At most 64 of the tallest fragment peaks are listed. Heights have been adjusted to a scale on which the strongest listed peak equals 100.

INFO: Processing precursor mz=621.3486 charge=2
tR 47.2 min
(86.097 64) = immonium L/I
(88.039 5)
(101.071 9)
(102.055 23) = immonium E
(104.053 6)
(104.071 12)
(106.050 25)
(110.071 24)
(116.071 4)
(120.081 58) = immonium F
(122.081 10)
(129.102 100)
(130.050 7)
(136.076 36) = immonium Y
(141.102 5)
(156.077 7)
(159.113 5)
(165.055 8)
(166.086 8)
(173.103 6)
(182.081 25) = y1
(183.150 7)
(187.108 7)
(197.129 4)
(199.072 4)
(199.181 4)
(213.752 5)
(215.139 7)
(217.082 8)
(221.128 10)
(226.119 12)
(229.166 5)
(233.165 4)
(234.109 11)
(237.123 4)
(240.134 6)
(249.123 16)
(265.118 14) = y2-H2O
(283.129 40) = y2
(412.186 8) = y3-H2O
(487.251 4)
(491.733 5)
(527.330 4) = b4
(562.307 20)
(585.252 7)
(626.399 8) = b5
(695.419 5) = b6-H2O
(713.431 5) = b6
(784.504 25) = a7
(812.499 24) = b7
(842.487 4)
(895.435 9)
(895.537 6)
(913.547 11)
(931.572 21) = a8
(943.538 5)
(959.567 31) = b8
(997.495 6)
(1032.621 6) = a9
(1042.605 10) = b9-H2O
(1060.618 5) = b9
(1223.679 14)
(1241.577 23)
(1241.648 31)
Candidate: RIKEVSVFTY
Certainty: secure
Chemical formula: C58H92N14O16
Calculated mass: 1240.6816 Da
Precursor error: +0.9 ppm
Explained intensity: 45%
Observed mass: 1240.683 Da

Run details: Species in the dataset: Homo sapiens and Human immunodeficiency virus 1. Recorded for this sample: strain: CD4.221-C*12:02; material: B lymphoblastoid cells; treatment: HIV-1 NL4-3 PolV472A infection; genotype: virus Pol V472A mutant; time: 3 days post infection; extract: HLA class I peptides (W6/32 immunoprecipitation); fraction: odd fraction pool. Digestion enzyme: none used. The mass spectrometer was Q Exactive HF.